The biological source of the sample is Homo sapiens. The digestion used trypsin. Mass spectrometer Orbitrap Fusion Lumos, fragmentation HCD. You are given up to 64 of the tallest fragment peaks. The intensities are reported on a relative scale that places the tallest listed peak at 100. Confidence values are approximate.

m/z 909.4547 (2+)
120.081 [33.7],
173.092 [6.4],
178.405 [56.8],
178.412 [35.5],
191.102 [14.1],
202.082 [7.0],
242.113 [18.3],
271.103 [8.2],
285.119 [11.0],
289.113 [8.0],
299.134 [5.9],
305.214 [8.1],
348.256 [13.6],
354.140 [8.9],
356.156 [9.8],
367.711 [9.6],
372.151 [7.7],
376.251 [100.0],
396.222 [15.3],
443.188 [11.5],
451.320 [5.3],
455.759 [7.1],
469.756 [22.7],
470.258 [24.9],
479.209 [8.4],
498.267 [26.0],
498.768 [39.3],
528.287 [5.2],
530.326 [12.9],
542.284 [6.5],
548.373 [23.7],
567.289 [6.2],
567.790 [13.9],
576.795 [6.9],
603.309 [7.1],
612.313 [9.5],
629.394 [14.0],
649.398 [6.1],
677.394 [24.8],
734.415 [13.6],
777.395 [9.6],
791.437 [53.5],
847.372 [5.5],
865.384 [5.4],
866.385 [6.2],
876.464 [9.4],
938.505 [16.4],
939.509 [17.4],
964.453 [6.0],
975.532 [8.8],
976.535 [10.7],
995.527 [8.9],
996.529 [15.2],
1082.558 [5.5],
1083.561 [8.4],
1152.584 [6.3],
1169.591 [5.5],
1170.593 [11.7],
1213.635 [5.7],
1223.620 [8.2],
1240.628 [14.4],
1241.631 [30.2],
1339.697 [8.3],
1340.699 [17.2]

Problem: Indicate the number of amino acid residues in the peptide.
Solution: The peptide is 18 residues long.

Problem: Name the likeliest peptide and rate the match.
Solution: {"(tmtpro)-APGFGGFGSSAVSGGSTA": "almost certain, 99%"}

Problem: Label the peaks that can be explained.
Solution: 191.102: y2 +TA, 479.209: y6, 376.251: b1 +(tmtpro)-A, 530.326: b3 +PG, 677.394: b4 +F, 734.415: b5 +G, 791.437: b6 +G, 938.505: b7 +F, 995.527: b8 +G, 1082.558: b9 +S, 1169.591: b10 +S, 1240.628: b11 +A, 1339.697: b12 +V, 173.092: y2-H2O, 348.256: a1, 649.398: a4, 202.082: int. SGG, 289.113: int. SGGS, 120.081: imm F, 305.214: intact tag, 939.509: b7 isotope

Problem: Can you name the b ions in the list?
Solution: b1, b3, b4, b5, b6, b7, b8, b9, b10, b11 and b12.